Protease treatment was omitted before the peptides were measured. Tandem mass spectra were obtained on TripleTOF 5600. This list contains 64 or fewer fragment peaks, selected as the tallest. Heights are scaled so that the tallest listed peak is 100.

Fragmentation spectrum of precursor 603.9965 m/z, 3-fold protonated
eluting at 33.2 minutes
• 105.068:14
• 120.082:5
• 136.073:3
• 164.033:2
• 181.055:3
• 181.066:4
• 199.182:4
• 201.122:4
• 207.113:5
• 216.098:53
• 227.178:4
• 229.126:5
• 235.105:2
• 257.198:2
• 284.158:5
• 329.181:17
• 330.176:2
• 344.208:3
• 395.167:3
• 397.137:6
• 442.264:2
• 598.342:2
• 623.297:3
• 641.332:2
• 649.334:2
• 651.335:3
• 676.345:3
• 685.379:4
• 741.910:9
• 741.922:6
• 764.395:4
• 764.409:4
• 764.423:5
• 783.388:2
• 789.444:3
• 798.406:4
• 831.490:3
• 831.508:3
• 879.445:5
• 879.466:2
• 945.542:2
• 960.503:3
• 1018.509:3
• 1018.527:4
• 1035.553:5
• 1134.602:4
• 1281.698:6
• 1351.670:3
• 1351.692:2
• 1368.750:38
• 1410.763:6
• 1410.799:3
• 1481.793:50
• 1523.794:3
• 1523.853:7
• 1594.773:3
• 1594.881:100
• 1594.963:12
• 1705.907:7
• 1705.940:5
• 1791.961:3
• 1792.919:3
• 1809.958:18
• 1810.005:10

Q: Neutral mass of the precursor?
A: With 1.00728 as the proton mass, (m/z − 1.00728) × 3 = 1808.968 Da.

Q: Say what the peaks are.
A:
651.335  y5
764.409  y6
879.445  y7
1035.553  y8
1134.602  y9
1281.698  y10
641.332  y10++
1368.750  y11
1481.793  y12
1594.881  y13
216.098  b2
329.181  b3
442.264  b4
676.345  b6
229.126  y2-NH3
1018.509  y8-NH3
1351.670  y11-NH3
789.444  y13-NH3++
1705.907  y14-NH3
598.342  p-NH3+++
1809.958  p
199.182  int LL-CO
201.122  int LS
207.113  int SF-CO
227.178  int LL
235.105  int SF
120.082  immonium F
136.073  immonium Y

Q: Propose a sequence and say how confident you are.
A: {"SQLLSFVRDLNQYRA": "very strong, 99%"}

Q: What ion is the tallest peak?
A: The annotation at m/z 1594.881 is y13, which stands for the last 13 residues (LLSFVRDLNQYRA), charge 1+.

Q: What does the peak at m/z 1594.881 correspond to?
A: m/z 1594.881, ion y13, the last 13 residues (LLSFVRDLNQYRA), charge 1+.

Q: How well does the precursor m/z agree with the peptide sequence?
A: That is an error of +7.9 ppm, since the calculated m/z is 603.9917.